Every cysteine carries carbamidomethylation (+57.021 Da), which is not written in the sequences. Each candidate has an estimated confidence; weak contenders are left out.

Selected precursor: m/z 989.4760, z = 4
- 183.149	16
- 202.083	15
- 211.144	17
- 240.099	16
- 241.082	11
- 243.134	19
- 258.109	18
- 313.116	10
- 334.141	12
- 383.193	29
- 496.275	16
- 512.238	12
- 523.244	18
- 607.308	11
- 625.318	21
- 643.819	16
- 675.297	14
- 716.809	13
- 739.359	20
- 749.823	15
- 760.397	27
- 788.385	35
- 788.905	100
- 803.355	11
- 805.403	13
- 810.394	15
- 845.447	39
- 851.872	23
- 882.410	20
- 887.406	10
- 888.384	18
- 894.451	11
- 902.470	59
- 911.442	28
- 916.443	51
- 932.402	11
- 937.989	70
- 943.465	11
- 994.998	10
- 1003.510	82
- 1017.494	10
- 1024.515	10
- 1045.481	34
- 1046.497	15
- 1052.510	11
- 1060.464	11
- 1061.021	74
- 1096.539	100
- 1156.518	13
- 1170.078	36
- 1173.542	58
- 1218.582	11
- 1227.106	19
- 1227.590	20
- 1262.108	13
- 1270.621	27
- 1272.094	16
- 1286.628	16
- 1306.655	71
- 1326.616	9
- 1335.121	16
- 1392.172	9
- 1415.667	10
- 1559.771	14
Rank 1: PLLGDEYQEQLESNFADMANIGGRPGGAITAGCFLSR (0.40); alternatively LPLGDEYQEQLESNFADMANIGGRPGGAITAGCFLSR (0.30)
Precursor neutral mass: 3953.875 Da
Annotated peaks under the best match:
y6	739.359
y7 +A	810.394
y8 +T	911.442
y9 +I	1024.515
y13	1306.655
y15 2+ +GR	760.397
y16 2+ +G	788.905
y17 2+ +I	845.447
y18 2+ +N	902.470
y19 2+ +A	937.989
y20 2+ +M	1003.510
y21 2+ +D	1061.021
y22 2+ +A	1096.539
y23 2+ +F	1170.078
y24 2+ +N	1227.106
y25 2+ +S	1270.621
y26 2+ +E	1335.121
b2 +PL	211.144
b5 +LGD	496.275
b6 +E	625.318
b7 +Y	788.385
b8 +Q	916.443
b9 +E	1045.481
b10 +Q	1173.542
b11 +L	1286.628
b12 +E	1415.667
y16-NH3	1559.771
y20-NH3 2+	994.998
y21-NH3 2+	1052.510
y24-NH3 2+	1218.582
y25-NH3 2+	1262.108
y26-NH3 2+	1326.616
b6-H2O	607.308
b10-NH3	1156.518
a2	183.149
a9	1017.494
internal SN	202.083
internal QE-H2O	240.099
internal LE	243.134
internal QE	258.109
internal FAD	334.141

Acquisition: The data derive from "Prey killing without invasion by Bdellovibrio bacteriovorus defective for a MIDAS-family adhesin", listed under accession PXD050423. Peptides were generated by digestion with trypsin. The peptide ions were fragmented by HCD; the mass spectrometer was Q Exactive.